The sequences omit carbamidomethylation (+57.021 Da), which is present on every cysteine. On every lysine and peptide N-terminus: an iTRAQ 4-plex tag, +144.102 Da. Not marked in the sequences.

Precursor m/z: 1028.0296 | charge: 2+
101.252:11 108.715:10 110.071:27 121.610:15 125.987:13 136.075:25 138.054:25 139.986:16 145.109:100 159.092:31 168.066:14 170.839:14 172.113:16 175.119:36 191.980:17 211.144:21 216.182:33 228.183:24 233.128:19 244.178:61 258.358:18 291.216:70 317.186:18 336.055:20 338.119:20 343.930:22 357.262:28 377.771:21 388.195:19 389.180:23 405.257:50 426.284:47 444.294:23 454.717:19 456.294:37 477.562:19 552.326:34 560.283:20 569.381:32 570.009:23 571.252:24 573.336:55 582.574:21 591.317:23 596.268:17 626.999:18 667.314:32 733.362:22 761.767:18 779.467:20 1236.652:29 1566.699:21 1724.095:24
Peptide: VLSECSPLMNDIFNK (confident, 98%)
Modifications: only the fixed ones; Theoretical neutral mass: 2054.0420 Da; Matched intensity: 39%; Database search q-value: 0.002; From protein: Coatomer subunit beta (Copb1, Q9JIF7); Residues: 619-633; Neutral mass: 2054.045 Da; Residues whose order the peaks leave open: S6-I12
Ion assignments: cleaved tag 145.109, a_1 216.182, b_1 244.178, y_1 291.216, b_2 357.262, y_2 405.257, b_3-H2O 426.284, b_3 444.294, y_3 552.326, internal PLMND 571.252, b_4 573.336, b_5 733.362

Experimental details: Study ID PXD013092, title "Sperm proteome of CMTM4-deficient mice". The sample originates from Mus musculus. The digestion used trypsin. For these measurements the instrument was Q Exactive.